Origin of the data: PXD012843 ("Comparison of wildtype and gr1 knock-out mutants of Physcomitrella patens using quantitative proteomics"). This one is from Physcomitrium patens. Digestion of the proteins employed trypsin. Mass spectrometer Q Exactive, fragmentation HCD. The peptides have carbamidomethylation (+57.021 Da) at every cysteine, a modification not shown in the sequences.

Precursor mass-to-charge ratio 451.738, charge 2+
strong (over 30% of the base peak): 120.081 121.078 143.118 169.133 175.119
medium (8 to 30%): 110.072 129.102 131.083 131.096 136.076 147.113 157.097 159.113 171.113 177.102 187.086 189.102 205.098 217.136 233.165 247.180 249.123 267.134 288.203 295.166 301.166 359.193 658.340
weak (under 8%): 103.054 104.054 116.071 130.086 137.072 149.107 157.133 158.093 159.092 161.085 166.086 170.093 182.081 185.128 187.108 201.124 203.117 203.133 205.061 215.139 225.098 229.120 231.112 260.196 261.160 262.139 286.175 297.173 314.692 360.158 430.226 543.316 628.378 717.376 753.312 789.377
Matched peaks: 147.113 y1, 262.139 y2, 359.193 y3, 430.226 y4, 543.316 y5, 658.340 y6, 789.377 y7, 360.158 b3, 129.102 y1-H2O, 130.086 y1-NH3, 217.136 a2, 104.054 imm(M)
Potential peptides:
  LMDLAPDK	0.90
Modified residues: none
Chemical formula: C39H67N9O13S
Theoretical neutral mass: 901.4579 Da
Matched intensity: 16%
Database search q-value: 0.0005
Neutral mass: 901.461 Da